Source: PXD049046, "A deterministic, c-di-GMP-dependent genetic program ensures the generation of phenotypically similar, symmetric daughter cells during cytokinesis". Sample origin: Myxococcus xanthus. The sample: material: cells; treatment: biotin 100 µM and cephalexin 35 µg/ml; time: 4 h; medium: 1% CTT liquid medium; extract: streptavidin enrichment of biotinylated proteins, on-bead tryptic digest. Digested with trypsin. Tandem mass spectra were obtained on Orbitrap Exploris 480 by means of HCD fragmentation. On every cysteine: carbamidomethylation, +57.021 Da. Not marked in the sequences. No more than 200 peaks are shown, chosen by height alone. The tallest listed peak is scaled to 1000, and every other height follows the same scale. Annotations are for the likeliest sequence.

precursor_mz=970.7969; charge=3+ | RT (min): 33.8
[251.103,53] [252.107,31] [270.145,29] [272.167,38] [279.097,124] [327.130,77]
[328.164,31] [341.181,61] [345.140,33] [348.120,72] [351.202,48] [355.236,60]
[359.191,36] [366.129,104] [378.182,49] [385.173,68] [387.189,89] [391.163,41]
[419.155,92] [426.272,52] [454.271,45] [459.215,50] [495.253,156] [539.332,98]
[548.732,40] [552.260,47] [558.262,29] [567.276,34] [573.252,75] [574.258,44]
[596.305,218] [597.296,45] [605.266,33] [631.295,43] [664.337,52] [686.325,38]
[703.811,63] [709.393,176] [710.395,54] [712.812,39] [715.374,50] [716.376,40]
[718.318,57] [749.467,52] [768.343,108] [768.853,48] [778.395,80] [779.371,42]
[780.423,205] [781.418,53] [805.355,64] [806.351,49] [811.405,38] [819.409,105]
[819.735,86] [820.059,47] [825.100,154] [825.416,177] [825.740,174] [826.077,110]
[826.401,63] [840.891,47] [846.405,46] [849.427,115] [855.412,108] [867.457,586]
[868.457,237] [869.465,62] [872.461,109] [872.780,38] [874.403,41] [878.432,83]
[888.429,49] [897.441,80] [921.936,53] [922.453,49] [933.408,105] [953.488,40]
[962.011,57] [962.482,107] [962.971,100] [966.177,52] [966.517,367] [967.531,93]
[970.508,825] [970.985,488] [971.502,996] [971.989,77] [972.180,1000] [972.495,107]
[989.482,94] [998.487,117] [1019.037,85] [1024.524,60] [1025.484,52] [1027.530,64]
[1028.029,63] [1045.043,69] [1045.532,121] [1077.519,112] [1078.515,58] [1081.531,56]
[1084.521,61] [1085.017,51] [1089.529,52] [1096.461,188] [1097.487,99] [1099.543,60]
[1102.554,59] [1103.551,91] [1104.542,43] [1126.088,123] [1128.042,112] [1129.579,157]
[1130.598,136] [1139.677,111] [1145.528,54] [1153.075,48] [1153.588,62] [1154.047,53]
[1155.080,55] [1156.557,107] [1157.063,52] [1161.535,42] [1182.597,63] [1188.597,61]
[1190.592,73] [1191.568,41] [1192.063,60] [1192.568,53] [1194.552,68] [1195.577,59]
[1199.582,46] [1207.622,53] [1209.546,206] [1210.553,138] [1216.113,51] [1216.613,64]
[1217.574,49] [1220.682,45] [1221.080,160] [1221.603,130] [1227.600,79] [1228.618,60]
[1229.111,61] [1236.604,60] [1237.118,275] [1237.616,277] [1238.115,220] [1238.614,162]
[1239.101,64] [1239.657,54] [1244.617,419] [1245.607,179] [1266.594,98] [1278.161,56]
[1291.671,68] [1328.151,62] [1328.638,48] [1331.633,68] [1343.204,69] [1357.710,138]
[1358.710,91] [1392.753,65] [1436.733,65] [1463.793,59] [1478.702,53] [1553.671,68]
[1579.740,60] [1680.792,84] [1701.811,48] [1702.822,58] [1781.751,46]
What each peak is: 867.46 -> y9, 1244.62 -> y12, 966.52 -> y10, 868.46 -> y9 M+1, 596.31 -> y6, 1209.55 -> b11, 780.42 -> y8, 1096.46 -> b10, 709.39 -> y7, 1129.58 -> y11, 495.25 -> y5, 1210.55 -> b11 M+1, 1357.71 -> y13, 933.41 -> b9, 989.48 -> y19^2, 1358.71 -> y13 M+1, 387.19 -> b4, 1227.60 -> y12-NH3, 1553.67 -> b15, 805.36 -> b8, 869.47 -> y9 M+2, 1702.82 -> y17 M+1, 718.32 -> b7, 710.40 -> y7 M+1, 1701.81 -> y17, 351.20 -> y3, 359.19 -> a4, 567.28 -> b6-CH4SO, 345.14 -> internal GGTE
Assignment: IASDPM[+15.9949]SSQYLGGTEIDYVSAITGSGFK
Conf.: high
Alternative assignments: none
Modifications: oxidation on M6; Chemical formula: C127H196N30O46S; Error: +1.6 ppm; Explained intensity: 24%; Bonds covered: 16 of 27; Source protein: Iron-sulfur cluster assembly accessory protein (HNV28_07690, A0A7Y4MPT8); Residues: 84-111; Taxon: Myxococcus xanthus; Neutral mass: 2909.369 Da; Residues whose order the peaks leave open: I1-D4, P5-S7, G12-E15, G24-S25, G26-K28
Likely interfering peptide: VMFVATANQLDPIPGPLR/2 at m/z 970.03, with 378.18 -> b3, 539.33 -> y5, 749.47 -> y7, 962.48 -> b9, 1190.59 -> b11